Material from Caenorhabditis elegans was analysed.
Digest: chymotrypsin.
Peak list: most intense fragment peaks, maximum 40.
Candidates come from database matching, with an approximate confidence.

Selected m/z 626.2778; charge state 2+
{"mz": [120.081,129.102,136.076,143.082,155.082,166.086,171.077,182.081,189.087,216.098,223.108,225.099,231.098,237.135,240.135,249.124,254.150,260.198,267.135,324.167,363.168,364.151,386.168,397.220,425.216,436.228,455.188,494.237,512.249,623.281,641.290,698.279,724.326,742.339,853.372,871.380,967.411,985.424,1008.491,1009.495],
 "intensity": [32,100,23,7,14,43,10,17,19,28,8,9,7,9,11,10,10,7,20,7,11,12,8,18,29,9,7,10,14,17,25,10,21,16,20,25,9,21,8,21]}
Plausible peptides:
#1 TSVHSETENTF (0.99)
Molecular formula: C52H78N14O22
Theoretical neutral mass: 1250.5415 Da
Mass error: -0.4 ppm
Matched intensity: 64%
Bonds covered: 8 of 10
Protein's organism: Caenorhabditis elegans
Neutral mass: 1250.541 Da
Residues the ladder does not order: T1-S2, V3-H4
Explained peaks: 120.081 (immonium F), 166.086 (y1), 171.077 (b2-H2O), 189.087 (b2), 216.098 (internal NT), 225.099 (internal HS), 231.098 (internal ET), 237.135 (internal VH), 249.124 (y2-H2O), 267.135 (y2), 324.167 (internal SVH), 363.168 (y3-H2O), 364.151 (y3-NH3), 397.220 (a4), 425.216 (b4), 455.188 (internal HSET), 494.237 (b5-H2O), 512.249 (b5), 623.281 (b6-H2O), 641.290 (b6), 724.326 (b7-H2O), 742.339 (b7), 853.372 (b8-H2O), 871.380 (b8), 967.411 (b9-H2O), 985.424 (b9)